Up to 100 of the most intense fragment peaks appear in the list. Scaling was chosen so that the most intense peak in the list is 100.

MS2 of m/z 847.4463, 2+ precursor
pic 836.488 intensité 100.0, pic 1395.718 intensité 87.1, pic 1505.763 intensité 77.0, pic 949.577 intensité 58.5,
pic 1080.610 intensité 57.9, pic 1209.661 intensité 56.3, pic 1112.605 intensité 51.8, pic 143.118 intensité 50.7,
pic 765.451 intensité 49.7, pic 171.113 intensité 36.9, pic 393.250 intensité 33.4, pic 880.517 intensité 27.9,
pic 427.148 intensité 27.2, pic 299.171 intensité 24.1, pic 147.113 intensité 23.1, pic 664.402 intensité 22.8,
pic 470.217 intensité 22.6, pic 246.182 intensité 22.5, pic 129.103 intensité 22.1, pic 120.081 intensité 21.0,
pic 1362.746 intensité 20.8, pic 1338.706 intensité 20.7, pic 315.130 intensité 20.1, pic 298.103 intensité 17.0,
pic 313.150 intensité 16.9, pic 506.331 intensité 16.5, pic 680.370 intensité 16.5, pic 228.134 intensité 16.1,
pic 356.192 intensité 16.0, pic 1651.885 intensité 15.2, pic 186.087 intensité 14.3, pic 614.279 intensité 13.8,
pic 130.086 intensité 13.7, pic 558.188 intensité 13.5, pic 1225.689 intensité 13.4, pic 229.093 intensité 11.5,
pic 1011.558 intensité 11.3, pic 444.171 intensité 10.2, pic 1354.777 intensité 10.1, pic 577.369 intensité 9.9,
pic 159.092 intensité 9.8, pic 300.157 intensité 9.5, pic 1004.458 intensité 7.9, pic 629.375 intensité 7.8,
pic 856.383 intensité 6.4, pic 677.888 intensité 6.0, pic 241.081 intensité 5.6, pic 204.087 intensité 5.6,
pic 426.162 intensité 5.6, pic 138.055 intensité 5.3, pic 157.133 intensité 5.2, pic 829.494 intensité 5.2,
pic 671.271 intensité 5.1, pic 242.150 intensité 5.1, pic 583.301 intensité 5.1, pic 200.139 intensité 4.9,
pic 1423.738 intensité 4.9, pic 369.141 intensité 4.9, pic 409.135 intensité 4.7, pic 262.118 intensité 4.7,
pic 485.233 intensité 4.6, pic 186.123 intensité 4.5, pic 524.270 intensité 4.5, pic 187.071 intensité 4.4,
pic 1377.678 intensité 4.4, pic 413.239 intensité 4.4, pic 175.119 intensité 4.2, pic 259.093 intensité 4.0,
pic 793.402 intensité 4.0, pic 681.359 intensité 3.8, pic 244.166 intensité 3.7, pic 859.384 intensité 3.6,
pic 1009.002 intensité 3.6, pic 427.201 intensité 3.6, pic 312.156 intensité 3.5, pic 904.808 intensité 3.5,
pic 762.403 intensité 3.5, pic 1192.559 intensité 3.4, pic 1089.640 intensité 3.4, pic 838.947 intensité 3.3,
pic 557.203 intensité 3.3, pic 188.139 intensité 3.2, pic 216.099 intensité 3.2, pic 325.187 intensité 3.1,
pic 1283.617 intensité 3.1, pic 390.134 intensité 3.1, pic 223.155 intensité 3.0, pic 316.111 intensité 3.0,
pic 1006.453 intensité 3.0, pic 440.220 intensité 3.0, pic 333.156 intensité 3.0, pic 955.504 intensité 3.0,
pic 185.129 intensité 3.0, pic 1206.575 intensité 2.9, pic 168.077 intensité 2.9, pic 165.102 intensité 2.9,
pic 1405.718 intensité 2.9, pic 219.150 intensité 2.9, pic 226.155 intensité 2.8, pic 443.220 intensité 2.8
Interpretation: AVQGEEMLATSALFVK
Confidence: firm, 99%
PTMs: none
Elemental formula: C75H124N18O24S
Precursor error: +1.4 ppm
Explained intensity: 67%
Bonds covered: 14 of 15
Protein: Uncharacterized protein (NEMVEDRAFT_v1g247335, A7STM9)
Location: 451-466
Protein's organism: Nematostella vectensis
Observed mass: 1692.878 Da
Peak assignments: 147.113 [y(1)], 246.182 [y(2)], 393.250 [y(3)], 506.331 [y(4)], 577.369 [y(5)], 664.402 [y(6)], 765.451 [y(7)], 836.488 [y(8)], 949.577 [y(9)], 1080.610 [y(10)], 1209.661 [y(11)], 1338.706 [y(12)], 1395.718 [y(13)], 762.403 [y(14)++], 171.113 [b(2)], 299.171 [b(3)], 356.192 [b(4)], 485.233 [b(5)], 614.279 [b(6)], 129.103 [y(1)-H2O], 130.086 [y(1)-NH3], 1505.763 [y(14)-H2O], 1283.617 [b(13)-H2O], 143.118 [a(2)], 157.133 [internal LA-CO], 185.129 [internal LA], 186.087 [internal QG], 187.071 [internal GE], 200.139 [internal VQ-CO], 228.134 [internal VQ], 241.081 [internal EE-H2O], 259.093 [internal EE], 298.103 [internal GEE-H2O], 315.130 [internal QGE], 316.111 [internal GEE], 390.134 [internal EEM], 444.171 [internal QGEE], 120.081 [imm F]

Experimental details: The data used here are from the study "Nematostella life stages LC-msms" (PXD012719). Derived from Nematostella vectensis. Protease for the digest: trypsin. The peptides were measured on Q Exactive. Fragment m/z values are singly charged equivalents where a charge could be assigned, and as recorded otherwise.